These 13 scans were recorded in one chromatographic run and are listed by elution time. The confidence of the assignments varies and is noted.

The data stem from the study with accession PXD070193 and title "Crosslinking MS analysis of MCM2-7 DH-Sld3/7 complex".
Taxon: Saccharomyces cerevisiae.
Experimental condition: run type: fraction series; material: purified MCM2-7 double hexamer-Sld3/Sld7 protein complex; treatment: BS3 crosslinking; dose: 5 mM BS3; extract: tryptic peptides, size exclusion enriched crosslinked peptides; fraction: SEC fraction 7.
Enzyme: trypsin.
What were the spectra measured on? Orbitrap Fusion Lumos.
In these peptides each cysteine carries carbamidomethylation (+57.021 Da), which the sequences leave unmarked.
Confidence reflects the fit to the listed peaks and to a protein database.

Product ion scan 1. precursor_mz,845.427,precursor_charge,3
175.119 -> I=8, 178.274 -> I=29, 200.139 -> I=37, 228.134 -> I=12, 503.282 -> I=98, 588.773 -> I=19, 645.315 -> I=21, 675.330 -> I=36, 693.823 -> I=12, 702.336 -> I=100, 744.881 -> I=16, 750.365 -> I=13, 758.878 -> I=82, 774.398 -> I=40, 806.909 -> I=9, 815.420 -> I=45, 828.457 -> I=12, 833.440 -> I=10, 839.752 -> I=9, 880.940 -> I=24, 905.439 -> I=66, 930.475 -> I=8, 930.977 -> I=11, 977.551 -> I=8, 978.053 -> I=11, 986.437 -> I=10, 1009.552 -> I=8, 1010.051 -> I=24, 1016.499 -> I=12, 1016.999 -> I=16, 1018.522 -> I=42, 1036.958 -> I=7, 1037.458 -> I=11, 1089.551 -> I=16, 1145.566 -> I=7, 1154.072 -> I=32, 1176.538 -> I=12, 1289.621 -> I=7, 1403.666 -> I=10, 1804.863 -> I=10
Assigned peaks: y5 503.282, y7 675.330, y8 774.398, y9 905.439, y10 1018.522, y21²⁺ 1089.551, y22²⁺ 1154.072, b2 228.134, b11 1176.538, b11²⁺ 588.773, b12 1289.621, b12²⁺ 645.315, b13 1403.666, b13²⁺ 702.336, b14²⁺ 758.878, b15²⁺ 815.420, b16²⁺ 880.940, b17²⁺ 930.475, b19²⁺ 1016.499, y22-NH3²⁺ 1145.566, b13-NH3²⁺ 693.823, b14-NH3²⁺ 750.365, b15-NH3²⁺ 806.909, a2 200.139, precursor-NH3³⁺ 839.752, b17²⁺+i 930.977, b19²⁺+i 1016.999
ID: NLEN[Ammonia-loss]GSHLRGDINILMVGDPSTAK
P(correct): 35%

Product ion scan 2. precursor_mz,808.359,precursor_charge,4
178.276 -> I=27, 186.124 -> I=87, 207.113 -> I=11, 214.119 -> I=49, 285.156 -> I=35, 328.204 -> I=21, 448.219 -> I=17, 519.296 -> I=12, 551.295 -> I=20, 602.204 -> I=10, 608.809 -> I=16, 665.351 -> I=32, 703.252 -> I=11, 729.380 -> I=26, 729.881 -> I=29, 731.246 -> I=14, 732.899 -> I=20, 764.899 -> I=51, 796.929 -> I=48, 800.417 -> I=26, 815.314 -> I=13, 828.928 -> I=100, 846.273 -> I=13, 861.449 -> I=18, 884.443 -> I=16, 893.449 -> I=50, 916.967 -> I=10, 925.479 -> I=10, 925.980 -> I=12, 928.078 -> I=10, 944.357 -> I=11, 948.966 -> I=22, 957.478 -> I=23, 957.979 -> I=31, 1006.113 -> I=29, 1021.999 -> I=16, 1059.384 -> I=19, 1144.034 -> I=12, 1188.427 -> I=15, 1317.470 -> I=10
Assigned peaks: y5²⁺ 328.204, y9²⁺ 551.295, y10²⁺ 608.809, y11²⁺ 665.351, y12²⁺ 729.380, y13²⁺ 764.899, y14²⁺ 800.417, y15²⁺ 828.928, y16²⁺ 893.449, y17²⁺ 957.478, y18²⁺ 1021.999, y20²⁺ 1144.034, b2 214.119, b3 285.156, b4 448.219, b7 815.314, b8 944.357, b9 1059.384, b10 1188.427, b11 1317.470, y9-CH4SO²⁺ 519.296, y13-CH4SO²⁺ 732.899, y15-CH4SO²⁺ 796.929, y16-CH4SO²⁺ 861.449, y16-H2O²⁺ 884.443, y17-CH4SO²⁺ 925.479, y17-NH3²⁺ 948.966, a2 186.124, y12²⁺+i 729.881, y17-CH4SO²⁺+i 925.980, y17²⁺+i 957.979
ID: NVAYIDDEDEEQEGAAQLDEM[Oxidation]GLPVQRR + an aluminium ion in place of three protons (+23.958 Da) (site open)
P(correct): 90%

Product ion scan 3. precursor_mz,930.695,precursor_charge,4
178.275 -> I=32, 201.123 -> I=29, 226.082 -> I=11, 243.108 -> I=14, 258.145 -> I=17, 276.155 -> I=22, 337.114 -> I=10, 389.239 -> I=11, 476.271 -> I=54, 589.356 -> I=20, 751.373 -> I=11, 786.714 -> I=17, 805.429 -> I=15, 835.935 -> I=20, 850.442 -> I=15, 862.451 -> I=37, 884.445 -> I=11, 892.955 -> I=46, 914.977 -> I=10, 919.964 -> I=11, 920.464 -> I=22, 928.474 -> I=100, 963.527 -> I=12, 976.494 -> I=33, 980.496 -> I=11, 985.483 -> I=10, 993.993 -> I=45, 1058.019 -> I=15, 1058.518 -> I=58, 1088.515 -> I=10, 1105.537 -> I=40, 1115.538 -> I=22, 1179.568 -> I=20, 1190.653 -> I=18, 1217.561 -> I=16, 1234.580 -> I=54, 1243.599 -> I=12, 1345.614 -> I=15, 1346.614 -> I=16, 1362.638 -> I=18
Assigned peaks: y2 276.155, y3 389.239, y4 476.271, y5 589.356, y7 805.429, y8 862.451, y9 976.494, y10 1105.537, y11 1234.580, y12 1362.638, b7 751.373, b8 850.442, b9 963.527, b11 1190.653, b16²⁺ 835.935, b17²⁺ 892.955, b18²⁺ 928.474, b19²⁺ 993.993, b20²⁺ 1058.019, b21²⁺ 1115.538, b22²⁺ 1179.568, b22³⁺ 786.714, b23²⁺ 1243.599, y2-H2O 258.145, y10-NH3 1088.515, y11-NH3 1217.561, y12-NH3 1345.614, b17-NH3²⁺ 884.445, b18-NH3²⁺ 919.964, b19-NH3²⁺ 985.483, a2 201.123, int. GNA 243.108, b18-NH3²⁺+i 920.464, y12-NH3+i 1346.614
ID: DISIANHVINIHTGNANAMQN[Deamidated]QQEENGSEISIEK
P(correct): 55%
Could also be: DISIANHVINIHTGNANAMQ[Deamidated]NQQEENGSEISIEK (40%)

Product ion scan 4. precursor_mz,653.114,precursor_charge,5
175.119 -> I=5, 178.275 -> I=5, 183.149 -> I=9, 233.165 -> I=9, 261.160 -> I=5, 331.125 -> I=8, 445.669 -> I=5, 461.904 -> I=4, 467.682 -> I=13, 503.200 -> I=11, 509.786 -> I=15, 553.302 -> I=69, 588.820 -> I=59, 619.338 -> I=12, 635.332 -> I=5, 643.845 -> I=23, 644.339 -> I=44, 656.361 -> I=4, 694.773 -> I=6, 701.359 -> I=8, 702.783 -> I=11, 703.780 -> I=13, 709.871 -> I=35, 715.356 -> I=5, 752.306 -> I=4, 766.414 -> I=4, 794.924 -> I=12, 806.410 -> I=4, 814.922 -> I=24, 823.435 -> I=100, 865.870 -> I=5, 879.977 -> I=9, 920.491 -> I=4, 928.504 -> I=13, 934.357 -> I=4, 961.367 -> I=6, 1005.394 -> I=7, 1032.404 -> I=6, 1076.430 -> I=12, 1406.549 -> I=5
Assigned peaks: y1 175.119, y9²⁺ 509.786, y10²⁺ 553.302, y11²⁺ 588.820, y13²⁺ 709.871, y14²⁺ 766.414, y15²⁺ 794.924, y16²⁺ 823.435, y17²⁺ 879.977, y18²⁺ 928.504, y18³⁺ 619.338, b2 261.160, b8 934.357, b9 1005.394, b10 1076.430, b13 1406.549, y12-H2O²⁺ 643.845, y12-NH3²⁺ 644.339, y13-NH3²⁺ 701.359, y16-NH3²⁺ 814.922, a2 233.165, int. SQD 331.125
ID: LFQASTM[Oxidation]DAASQDPIGGLNQASGTSLSEIRR, carrying an aluminium ion in place of three protons (+23.958 Da) at an undetermined site
P(correct): 40%

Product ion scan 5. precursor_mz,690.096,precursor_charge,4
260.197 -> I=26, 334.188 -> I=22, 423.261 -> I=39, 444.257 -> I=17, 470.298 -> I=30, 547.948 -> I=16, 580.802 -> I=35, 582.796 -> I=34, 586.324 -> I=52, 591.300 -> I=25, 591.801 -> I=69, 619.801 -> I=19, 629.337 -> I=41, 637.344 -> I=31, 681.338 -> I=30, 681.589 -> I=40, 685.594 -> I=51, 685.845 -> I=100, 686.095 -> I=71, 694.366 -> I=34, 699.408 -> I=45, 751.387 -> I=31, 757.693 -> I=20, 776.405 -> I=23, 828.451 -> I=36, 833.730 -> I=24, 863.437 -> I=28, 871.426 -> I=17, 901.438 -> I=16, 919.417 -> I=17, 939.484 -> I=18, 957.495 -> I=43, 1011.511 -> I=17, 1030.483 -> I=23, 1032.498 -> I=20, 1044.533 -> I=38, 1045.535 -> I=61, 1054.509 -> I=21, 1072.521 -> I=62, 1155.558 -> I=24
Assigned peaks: y2 260.197, y3 423.261, y4 586.324, y5 699.408, y6 828.451, y7 957.495, y8 1072.521, y9 1155.558, b4 470.298, b9²⁺ 580.802, b10²⁺ 637.344, b11²⁺ 694.366, b12²⁺ 751.387, y7-H2O 939.484, y8-H2O 1054.509, y10-H2O²⁺ 619.801, precursor-H2O⁴⁺ 685.594, precursor-NH3⁴⁺ 685.845, precursor-NH3⁴⁺+i 686.095
ID: KILDEREEFINNTT[Dehydrated]DEELYYIK
P(correct): 60%
Could also be: KILDEREEFINNT[Dehydrated]TDEELYYIK (20%); KILDEREEFINNTTD[Dehydrated]EELYYIK (5%)

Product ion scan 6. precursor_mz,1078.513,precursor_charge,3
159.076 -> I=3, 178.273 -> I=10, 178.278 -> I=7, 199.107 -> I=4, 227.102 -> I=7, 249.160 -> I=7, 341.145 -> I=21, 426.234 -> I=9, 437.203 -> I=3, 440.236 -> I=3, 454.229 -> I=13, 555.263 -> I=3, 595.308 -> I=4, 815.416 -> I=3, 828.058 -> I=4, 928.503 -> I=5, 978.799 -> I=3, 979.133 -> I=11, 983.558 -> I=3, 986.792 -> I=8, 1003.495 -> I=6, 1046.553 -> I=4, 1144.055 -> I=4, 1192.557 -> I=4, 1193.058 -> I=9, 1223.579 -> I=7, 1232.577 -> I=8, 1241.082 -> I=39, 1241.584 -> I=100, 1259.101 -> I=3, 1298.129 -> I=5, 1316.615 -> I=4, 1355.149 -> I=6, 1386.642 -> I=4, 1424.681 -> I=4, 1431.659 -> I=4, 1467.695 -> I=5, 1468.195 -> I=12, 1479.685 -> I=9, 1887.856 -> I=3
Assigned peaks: y11 1424.681, y20²⁺ 1192.557, y21²⁺ 1241.082, y25²⁺ 1467.695, y25³⁺ 978.799, y21-NH3²⁺ 1232.577, a2 159.076, y20²⁺+i 1193.058, y21²⁺+i 1241.584, y25²⁺+i 1468.195
ID: DAIPENLPPLTADFAEDKDVCKNYQEAK[Acetyl]
P(correct): 30%

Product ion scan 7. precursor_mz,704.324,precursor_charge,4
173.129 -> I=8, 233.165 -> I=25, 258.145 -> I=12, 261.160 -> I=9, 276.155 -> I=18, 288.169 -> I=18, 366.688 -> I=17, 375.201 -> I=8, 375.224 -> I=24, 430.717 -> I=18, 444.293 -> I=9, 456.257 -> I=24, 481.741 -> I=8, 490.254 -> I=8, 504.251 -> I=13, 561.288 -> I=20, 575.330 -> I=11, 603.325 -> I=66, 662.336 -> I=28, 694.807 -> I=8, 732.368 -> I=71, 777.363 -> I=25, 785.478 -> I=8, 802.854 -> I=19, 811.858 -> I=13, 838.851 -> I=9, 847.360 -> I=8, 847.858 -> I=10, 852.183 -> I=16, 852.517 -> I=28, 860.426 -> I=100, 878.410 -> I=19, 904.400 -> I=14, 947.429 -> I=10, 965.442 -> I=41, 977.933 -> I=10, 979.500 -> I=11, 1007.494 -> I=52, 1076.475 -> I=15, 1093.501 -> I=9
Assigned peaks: y2 276.155, y3 375.224, y5 561.288, y6 662.336, y7 777.363, y8 878.410, y9 965.442, y10 1093.501, y15²⁺ 847.858, y16²⁺ 904.400, y17²⁺ 977.933, b4 456.257, b5 603.325, b6 732.368, b6²⁺ 366.688, b7 860.426, b7²⁺ 430.717, b8 1007.494, b8²⁺ 504.251, b11²⁺ 694.807, b13²⁺ 811.858, y2-H2O 258.145, y9-H2O 947.429, y10-NH3 1076.475, y15-H2O²⁺ 838.851, b13-H2O²⁺ 802.854, a5 575.330, a8 979.500, int. FL-CO 233.165, int. FL 261.160
ID: VREAFEQFLEDFSVQSTDTGEVEK with an aluminium ion in place of three protons (+23.958 Da); the site is not settled
P(correct): 90%

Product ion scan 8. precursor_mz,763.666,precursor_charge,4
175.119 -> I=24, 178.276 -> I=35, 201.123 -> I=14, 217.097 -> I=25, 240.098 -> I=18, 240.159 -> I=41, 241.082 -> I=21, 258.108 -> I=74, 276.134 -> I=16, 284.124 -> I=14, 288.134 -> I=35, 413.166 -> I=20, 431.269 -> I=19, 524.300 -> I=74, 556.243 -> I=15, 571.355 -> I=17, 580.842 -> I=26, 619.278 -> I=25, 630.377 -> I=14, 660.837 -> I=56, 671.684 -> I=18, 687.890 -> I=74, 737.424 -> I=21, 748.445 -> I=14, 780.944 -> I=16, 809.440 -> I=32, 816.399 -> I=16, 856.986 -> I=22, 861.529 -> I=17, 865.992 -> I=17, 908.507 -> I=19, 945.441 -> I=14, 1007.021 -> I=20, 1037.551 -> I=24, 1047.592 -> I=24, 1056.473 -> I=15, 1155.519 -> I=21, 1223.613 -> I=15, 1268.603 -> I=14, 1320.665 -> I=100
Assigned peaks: y7 809.440, y8 908.507, y9 1037.551, y11 1223.613, y12 1320.665, y12²⁺ 660.837, b6 748.445, b7 861.529, b7²⁺ 431.269, b9 1047.592, b9²⁺ 524.300, b10²⁺ 580.842, b11²⁺ 630.377, b12²⁺ 687.890, b13²⁺ 737.424, b14²⁺ 780.944, b15²⁺ 865.992, b15-H2O²⁺ 856.986, int. VT 201.123, int. PGE 284.124, int. PGEE 413.166
ID: HREVILLADLVDVSK[Acetyl]PGEEVEVTGIYK isolated at M+1
P(correct): 99%
PTMs: acetylation on K15
Cleavages seen: 13 of 26
Order taken from the database: H1-L6, A8-D9, G17-E18, E21-K27

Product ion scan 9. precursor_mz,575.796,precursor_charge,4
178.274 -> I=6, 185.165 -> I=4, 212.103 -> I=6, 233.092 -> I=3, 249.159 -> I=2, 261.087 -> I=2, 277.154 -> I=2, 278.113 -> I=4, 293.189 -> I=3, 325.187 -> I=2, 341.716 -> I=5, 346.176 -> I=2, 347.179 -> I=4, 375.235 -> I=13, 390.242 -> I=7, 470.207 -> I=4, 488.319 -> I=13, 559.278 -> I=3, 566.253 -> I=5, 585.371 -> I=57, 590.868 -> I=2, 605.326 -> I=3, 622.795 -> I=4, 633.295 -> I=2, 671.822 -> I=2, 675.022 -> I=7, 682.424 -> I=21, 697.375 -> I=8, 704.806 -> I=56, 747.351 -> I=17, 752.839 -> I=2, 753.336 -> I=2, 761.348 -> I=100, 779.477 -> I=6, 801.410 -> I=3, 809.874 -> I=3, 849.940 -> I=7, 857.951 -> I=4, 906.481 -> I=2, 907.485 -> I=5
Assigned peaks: y3 375.235, y4 488.319, y5 585.371, y5²⁺ 293.189, y6 682.424, y6²⁺ 341.716, y7 779.477, y7²⁺ 390.242, y14²⁺ 801.410, y15²⁺ 849.940, y16²⁺ 906.481, b2 278.113, b2-NH3 261.087, int. PNL 325.187
ID: YNPNLPVTENIDLPPPLLSR + a calcium ion in place of two protons (+37.947 Da) (site open)
P(correct): 40%

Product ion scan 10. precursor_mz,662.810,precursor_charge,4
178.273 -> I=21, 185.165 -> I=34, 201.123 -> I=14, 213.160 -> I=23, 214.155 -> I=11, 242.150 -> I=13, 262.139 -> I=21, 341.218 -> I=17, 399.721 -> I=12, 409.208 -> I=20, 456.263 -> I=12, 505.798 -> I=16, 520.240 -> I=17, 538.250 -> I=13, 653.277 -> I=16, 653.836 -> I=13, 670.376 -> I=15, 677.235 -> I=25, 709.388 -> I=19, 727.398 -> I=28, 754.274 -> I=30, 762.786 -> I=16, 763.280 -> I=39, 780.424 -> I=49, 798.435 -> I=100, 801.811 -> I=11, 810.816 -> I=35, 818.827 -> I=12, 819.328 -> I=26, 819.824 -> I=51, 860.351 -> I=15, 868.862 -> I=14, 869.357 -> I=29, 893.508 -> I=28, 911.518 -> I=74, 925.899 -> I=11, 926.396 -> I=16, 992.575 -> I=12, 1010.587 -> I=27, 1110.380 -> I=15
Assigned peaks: y2 262.139, y3 409.208, y4 538.250, y5 677.235, y8 1110.380, y13²⁺ 763.280, y14²⁺ 819.824, y15²⁺ 869.357, y16²⁺ 925.899, b2 242.150, b3 341.218, b6 670.376, b7 727.398, b8 798.435, b9 911.518, b10 1010.587, y4-H2O 520.240, y13-H2O²⁺ 754.274, y14-H2O²⁺ 810.816, y15-H2O²⁺ 860.351, b7-H2O 709.388, b8-H2O 780.424, b9-H2O 893.508, b10-H2O 992.575, a2 214.155, int. LV-CO 185.165, int. LS 201.123, int. LV 213.160, y16²⁺+i 926.396
ID: QLVLESGALVLSDGGVCCIDEFDK and an aluminium ion in place of three protons (+23.958 Da), position not fixed by the fragments
P(correct): 90%

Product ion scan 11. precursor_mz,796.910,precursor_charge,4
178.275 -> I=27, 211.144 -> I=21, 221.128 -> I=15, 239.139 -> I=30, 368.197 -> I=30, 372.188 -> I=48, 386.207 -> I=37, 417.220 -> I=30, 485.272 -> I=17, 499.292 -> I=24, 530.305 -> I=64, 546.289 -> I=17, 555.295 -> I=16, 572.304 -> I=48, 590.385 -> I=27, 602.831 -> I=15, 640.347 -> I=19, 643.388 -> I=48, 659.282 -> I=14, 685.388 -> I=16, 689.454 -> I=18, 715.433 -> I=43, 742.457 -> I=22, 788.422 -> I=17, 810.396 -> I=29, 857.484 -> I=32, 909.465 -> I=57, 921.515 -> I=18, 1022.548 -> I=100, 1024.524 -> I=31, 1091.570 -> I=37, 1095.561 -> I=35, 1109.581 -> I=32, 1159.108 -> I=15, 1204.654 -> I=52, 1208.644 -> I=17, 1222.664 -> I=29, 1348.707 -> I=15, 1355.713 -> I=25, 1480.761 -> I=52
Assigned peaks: y3 417.220, y4 530.305, y5 643.388, y6 742.457, y7 857.484, b6 659.282
ID: AIDNNMPLPTKEIDYK[Acetyl]DDVLDVILNQR
P(correct): 25%
Could also be: AIDNNMPLPTK[Acetyl]EIDYKDDVLDVILNQR (10%)

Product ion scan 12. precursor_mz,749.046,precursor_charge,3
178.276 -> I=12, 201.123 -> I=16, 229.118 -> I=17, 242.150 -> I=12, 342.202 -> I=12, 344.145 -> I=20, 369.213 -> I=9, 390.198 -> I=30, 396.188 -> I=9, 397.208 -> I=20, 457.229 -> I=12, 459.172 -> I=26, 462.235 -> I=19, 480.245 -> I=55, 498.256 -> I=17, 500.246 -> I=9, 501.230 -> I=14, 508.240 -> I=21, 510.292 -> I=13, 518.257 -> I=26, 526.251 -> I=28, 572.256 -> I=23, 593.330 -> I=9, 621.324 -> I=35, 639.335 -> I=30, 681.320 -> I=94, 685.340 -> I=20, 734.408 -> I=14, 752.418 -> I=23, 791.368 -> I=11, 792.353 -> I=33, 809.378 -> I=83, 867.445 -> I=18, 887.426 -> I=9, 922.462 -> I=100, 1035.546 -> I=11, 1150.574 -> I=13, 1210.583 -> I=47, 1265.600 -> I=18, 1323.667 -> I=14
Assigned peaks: y3 390.198, y4 518.257, y5 681.320, y6 809.378, y7 922.462, y8 1035.546, y9 1150.574, y10 1265.600, b5 526.251, b6 639.335, b7 752.418, b8 867.445, b11 1210.583, b12 1323.667, y4-H2O 500.246, y4-NH3 501.230, y6-H2O 791.368, y6-NH3 792.353, y6-H2O²⁺ 396.188, b5-H2O 508.240, b6-H2O 621.324, b7-H2O 734.408, a5 498.256, int. ID-CO 201.123, int. ID 229.118, int. LQ 242.150, int. IID 342.202, int. DLD 344.145, int. LN[Ammonia-loss]SV 397.208, int. IDLD 457.229, int. DLDD 459.172
ID: ELN[Ammonia-loss]SVIIDLDDILQYQNEK
P(correct): 70%

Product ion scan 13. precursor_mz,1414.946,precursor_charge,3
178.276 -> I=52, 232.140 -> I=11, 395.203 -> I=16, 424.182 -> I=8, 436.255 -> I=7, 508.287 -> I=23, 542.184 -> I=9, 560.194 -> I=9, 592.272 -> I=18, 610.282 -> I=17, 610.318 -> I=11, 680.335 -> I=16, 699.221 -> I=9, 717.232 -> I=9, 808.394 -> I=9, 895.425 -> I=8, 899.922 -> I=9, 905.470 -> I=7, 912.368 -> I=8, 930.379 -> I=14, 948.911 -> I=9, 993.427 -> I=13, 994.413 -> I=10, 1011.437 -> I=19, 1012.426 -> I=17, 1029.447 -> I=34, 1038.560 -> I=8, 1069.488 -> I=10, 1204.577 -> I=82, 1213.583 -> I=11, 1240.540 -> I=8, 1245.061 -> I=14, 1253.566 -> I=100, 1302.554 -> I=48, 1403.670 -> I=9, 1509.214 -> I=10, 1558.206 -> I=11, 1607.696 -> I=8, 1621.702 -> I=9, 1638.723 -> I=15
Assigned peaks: y2 232.140, y3 395.203, y4 508.287, y6 680.335, y7 808.394, y8 895.425, y10 1069.488, y23²⁺ 1302.554, b5 560.194, b9 930.379, b10 1029.447, b12 1240.540, b16 1638.723, y17-H3PO4²⁺ 948.911, y23-H3PO4²⁺ 1253.566, y29-H3PO4²⁺ 1558.206, b5-H2O 542.184, b7-NH3 717.232, b9-H2O 912.368, b10-H2O 1011.437, b10-NH3 1012.426, b16-NH3 1621.702, int. PNPD 424.182, int. PPQL 436.255, int. PNPDSV 610.282, int. PPQLSS 610.318
ID: EDNNSSSPVVPNPDSVPPQLSSPALFY[Phospho]SS[Phospho]SSSQGDIYGR isolated at M+1
P(correct): 25%
Could also be: EDNNSSSPVVPNPDSVPPQLSSPALFYS[Phospho]S[Phospho]SSSQGDIYGR isolated at M+1 (15%); EDNNSSSPVVPNPDSVPPQLSSPALFY[Phospho]S[Phospho]SSSSQGDIYGR isolated at M+1 (10%); EDNNSSSPVVPNPDSVPPQLSS[Phospho]PALFYSS[Phospho]SSSQGDIYGR isolated at M+1 (10%)